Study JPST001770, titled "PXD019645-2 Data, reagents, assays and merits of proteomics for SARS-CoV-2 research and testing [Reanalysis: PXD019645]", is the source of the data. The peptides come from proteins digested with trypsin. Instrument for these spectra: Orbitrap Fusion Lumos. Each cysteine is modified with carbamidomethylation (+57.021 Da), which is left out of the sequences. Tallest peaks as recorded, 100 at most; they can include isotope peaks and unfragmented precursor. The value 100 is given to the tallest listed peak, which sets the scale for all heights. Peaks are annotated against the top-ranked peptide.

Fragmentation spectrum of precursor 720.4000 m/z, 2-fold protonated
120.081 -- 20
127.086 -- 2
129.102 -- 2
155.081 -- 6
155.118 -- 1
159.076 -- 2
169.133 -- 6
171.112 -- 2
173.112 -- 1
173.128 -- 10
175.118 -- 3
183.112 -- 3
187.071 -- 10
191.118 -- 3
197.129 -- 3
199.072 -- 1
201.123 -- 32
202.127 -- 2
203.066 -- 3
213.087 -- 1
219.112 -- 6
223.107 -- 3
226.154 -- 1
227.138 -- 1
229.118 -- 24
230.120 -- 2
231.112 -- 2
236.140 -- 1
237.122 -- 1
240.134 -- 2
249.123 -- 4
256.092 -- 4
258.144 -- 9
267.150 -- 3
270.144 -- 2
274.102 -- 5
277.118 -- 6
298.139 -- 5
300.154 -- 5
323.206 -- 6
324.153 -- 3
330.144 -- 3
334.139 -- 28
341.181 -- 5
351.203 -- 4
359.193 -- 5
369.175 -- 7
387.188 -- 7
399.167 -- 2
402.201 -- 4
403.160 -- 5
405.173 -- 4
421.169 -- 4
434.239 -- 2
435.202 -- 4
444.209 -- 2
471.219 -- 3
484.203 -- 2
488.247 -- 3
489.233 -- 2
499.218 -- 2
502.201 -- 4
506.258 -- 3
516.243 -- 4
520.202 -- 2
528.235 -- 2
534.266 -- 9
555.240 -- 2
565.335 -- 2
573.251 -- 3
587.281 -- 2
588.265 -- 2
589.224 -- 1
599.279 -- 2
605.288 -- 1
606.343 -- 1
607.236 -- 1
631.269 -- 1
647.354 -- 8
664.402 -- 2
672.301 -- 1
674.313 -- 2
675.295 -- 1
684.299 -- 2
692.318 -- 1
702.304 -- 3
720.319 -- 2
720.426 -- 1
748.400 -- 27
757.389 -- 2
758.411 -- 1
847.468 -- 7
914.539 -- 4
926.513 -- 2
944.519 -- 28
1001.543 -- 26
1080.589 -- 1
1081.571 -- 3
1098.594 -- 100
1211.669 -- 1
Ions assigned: 175.118 y1 +R; 435.202 y3 +ME; 534.266 y4 +V; 647.354 y5 +L; 748.400 y6 +T; 847.468 y7 +V; 944.519 y8 +P; 1001.543 y9 +G; 1098.594 y10 +P; 1211.669 y11 +L; 606.343 y11 2+; 229.118 b2 +DL; 926.513 y8-H2O; 1080.589 y10-H2O; 1081.571 y10-NH3; 201.123 a2; 127.086 internal PG-CO; 155.081 internal PG; 169.133 internal PV-CO; 197.129 internal PV; 351.203 internal PGPV; 565.335 internal PGPVTL; 202.127 a2 iso1; 230.120 b2 iso1
ID: DLLPGPVTLVMER, confident
PTMs: none | Elemental formula: C64H110N16O19S | Error: +0.0 ppm | Share of listed intensity explained: 53% | Neutral mass: 1438.785 Da